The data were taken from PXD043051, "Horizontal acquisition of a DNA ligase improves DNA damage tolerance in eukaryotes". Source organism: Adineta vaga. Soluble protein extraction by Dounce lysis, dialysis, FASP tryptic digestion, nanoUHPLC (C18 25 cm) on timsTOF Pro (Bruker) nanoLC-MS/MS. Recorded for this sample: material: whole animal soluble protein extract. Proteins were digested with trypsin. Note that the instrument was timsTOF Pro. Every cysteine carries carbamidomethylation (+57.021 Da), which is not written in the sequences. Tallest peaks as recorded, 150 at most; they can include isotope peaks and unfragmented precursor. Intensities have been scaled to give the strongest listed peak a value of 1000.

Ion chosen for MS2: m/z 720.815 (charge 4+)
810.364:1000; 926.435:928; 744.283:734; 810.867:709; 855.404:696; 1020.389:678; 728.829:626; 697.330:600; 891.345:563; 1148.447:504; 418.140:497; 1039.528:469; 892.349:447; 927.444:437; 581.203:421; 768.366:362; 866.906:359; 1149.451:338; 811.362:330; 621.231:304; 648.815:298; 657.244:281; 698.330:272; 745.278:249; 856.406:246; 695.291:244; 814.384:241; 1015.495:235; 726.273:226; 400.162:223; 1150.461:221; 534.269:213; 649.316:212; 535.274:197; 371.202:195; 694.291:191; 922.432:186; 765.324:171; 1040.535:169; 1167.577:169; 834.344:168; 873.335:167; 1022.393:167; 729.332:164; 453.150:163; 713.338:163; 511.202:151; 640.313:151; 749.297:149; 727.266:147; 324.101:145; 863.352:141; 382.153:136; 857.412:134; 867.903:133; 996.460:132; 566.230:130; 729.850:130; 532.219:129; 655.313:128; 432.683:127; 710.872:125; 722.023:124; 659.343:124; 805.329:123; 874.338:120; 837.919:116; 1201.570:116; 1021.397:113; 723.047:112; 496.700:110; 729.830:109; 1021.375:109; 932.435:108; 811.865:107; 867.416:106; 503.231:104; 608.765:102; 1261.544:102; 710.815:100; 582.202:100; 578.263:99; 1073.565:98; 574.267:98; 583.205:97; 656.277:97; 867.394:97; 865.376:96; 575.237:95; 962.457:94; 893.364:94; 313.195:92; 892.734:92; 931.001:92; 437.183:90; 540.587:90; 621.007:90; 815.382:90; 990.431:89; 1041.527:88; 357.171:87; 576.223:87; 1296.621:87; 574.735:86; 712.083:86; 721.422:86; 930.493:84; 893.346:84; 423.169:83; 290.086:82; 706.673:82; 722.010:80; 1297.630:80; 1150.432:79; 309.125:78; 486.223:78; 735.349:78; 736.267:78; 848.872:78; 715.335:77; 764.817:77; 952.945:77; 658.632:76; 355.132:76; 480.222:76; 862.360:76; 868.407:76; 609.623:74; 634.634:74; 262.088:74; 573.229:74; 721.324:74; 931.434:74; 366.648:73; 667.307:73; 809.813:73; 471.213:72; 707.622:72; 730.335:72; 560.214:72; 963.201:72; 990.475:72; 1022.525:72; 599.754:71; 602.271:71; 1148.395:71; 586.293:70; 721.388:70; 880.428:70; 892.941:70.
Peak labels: 371.202 (y3 +SHK); 534.269 (y4 +Y); 697.330 (y5 +Y); 768.366 (y6 +A); 855.404 (y7 +S); 926.435 (y8 +A); 1039.528 (y9 +L); 1167.577 (y10 +Q); 1296.621 (y11 +E); 648.815 (y11 2+); 728.829 (y12 2+ +C); 486.223 (y12 3+); 810.364 (y13 2+ +Y); 866.906 (y14 2+ +I); 578.263 (y14 3+); 400.162 (b3 +DFH); 657.244 (b5 +PC); 744.283 (b6 +S); 891.345 (b7 +F); 1020.389 (b8 +E); 1148.447 (b9 +Q); 574.735 (b9 2+); 1261.544 (b10 +I); 922.432 (y15-NH3 2+); 382.153 (b3-H2O); 726.273 (b6-H2O); 873.335 (b7-H2O); 863.352 (a7); 324.101 (internal-YC); 418.140 (internal-CEQ); 437.183 (internal-IYC); 566.230 (internal-IYCE); 581.203 (internal-YCEQ); 621.231 (internal-PCSFE); 749.297 (internal-PCSFEQ); 575.237 (b9 2+ isotope); 582.202 (internal-YCEQ isotope); 649.316 (y11 2+ isotope); 698.330 (y5 isotope); 729.332 (y12 2+ isotope); 729.830 (y12 2+ 2nd isotope); 730.335 (y12 2+ 3rd isotope); 810.867 (y13 2+ isotope); 811.362 (y13 2+ 2nd isotope); 811.865 (y13 2+ 3rd isotope); 856.406 (y7 isotope); 857.412 (y7 2nd isotope); 867.416 (y14 2+ isotope); 874.338 (b7-H2O isotope); 892.349 (b7 isotope); 893.346 (b7 2nd isotope); 927.444 (y8 isotope); 1021.397 (b8 isotope); 1040.535 (y9 isotope); 1149.451 (b9 isotope); 1150.461 (b9 2nd isotope); 1297.630 (y11 isotope)
Leading candidate: DFHPCSFEQIYCEQLASAYYSHK
Est. probability: 0.99
Other candidates: n/a
Modifications: only the fixed ones
Monoisotopic mass: 2879.2320 Da
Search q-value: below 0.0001
Order not shown by the fragments: D1-H3, P4-C5, S21-K23